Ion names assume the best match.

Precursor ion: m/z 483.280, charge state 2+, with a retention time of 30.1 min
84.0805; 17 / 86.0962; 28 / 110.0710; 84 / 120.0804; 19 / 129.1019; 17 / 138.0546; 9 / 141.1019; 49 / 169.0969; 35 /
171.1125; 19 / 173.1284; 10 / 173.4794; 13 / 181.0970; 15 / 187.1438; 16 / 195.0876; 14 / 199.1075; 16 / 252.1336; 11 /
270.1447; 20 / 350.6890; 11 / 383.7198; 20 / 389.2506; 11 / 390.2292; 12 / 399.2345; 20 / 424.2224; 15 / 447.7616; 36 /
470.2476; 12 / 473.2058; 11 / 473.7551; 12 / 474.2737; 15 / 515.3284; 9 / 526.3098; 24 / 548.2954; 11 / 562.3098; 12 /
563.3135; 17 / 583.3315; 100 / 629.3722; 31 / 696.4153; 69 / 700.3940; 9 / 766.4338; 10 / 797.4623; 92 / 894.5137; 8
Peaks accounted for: y3 at 389.2506 | y4 at 526.3098 | y5 at 583.3315 | y6 at 696.4153 | y7 at 797.4623 | y7(2+) at 399.2345 | y8 at 894.5137 | y8(2+) at 447.7616 | b2 at 169.0969 | b3 at 270.1447 | y7-18(2+) at 390.2292 | b3-18 at 252.1336 | a2 at 141.1019 | p-18(2+) at 474.2737 | internal LG at 171.1125 | internal PT-18 at 181.0970 | internal GH at 195.0876 | internal PT at 199.1075 | imm(L/I) at 86.0962 | imm(H) at 110.0710
Potential peptides:
1) APTLGHRTL, probability 99%
Formula: C42H72N14O12; Theoretical neutral mass: 964.5454 Da; Intensity explained: 71%; Bonds covered: 6 of 8; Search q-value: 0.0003; Source protein: Proline-rich transmembrane protein 4 (PRRT4, C9JH25); Position in protein: 189-197; Neutral mass: 964.545 Da; Residues the ladder does not order: R7-L9

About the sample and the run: Source organism: Homo sapiens. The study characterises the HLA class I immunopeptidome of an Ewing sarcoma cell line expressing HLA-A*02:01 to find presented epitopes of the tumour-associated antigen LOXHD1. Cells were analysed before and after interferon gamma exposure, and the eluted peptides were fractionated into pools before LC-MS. Conditions of this sample: run type: fraction series; strain: SK-N-MC expressing HLA-A*02:01; material: cells; health: Ewing sarcoma; treatment: interferon gamma; dose: 100 IU/mL; time: 24 h; extract: HLA class I peptides (bb7.2 immunoprecipitation); fraction: 4. Proteolytic digestion was not part of the sample preparation. Recorded with HCD fragmentation (instrument: Orbitrap Fusion).